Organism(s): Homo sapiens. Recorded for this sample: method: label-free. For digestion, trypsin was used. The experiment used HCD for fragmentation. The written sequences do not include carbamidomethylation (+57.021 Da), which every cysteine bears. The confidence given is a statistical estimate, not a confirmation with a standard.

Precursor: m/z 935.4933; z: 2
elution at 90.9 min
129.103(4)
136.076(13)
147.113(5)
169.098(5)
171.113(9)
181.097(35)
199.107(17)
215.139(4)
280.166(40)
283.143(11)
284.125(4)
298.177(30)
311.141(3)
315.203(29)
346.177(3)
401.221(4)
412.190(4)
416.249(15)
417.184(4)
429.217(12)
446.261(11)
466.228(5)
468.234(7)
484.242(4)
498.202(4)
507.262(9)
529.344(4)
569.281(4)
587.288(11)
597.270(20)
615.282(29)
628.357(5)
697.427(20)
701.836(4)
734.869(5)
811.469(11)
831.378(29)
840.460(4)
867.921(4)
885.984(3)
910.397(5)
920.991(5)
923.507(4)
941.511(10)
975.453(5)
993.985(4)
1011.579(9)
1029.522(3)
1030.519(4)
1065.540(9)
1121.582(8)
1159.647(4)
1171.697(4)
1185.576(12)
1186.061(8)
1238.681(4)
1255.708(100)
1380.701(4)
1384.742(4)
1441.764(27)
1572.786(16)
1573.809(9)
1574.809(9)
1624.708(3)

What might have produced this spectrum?
PTVMGEPFTVNPALTPAK - near certain

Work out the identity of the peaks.
129.103 = y1-18; 147.113 = y1; 169.098 = internal PA; 171.113 = a2; 181.097 = b2-18; 199.107 = b2; 215.139 = internal LT; 280.166 = b3-18; 284.125 = internal GEP; 298.177 = b3; 315.203 = y3; 346.177 = internal PFT; 401.221 = a4; 416.249 = y4; 417.184 = internal VMGE; 429.217 = b4; 468.234 = b5-18; 587.288 = a6; 597.270 = b6-18; 615.282 = b6; 628.357 = y12^2; 697.427 = y7; 811.469 = y8; 1011.579 = y10; 1238.681 = y12-17; 1255.708 = y12; 1384.742 = y13; 1441.764 = y14

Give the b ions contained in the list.
b2, b3, b4 and b6.

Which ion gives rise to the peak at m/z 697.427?
m/z 697.427 is due to y7, that is, the last 7 residues (PALTPAK), charge 1+.

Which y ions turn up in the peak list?
y1, y3, y4, y7, y8, y10, y12, y13 and y14.

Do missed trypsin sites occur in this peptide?
Zero.